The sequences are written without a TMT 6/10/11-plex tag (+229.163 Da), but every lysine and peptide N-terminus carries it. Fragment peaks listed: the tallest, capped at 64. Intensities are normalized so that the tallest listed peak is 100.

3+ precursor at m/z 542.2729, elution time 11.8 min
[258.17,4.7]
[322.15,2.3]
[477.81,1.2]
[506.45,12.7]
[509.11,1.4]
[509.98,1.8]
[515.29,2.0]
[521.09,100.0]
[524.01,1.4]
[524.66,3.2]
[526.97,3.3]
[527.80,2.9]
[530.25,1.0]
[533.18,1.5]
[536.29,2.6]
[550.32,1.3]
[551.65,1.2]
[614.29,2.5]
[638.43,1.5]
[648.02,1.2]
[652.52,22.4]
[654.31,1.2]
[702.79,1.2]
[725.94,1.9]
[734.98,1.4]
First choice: SRPTPQDYEM(+15.99)R
Confidence: confident, 98%
Runners-up: none
Modifications: oxidation on M10; Precursor mass error: +5.6 ppm; Bonds covered: 2 of 10; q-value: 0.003; Species: Homo sapiens; Order not shown by the fragments: S1-D7, Y8-E9, M10-R11
Peak assignments: y2 322.15, b7^2 506.45, parent-H2O^3 536.29, y4 614.29, b9^2 652.52

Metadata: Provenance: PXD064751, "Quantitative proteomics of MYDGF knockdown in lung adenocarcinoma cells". Material from Homo sapiens was analysed. Digestion: trypsin. Spectra from Orbitrap Fusion Lumos, fragmentation method CID. MS2 resolution: low (0.5 m/z tolerance).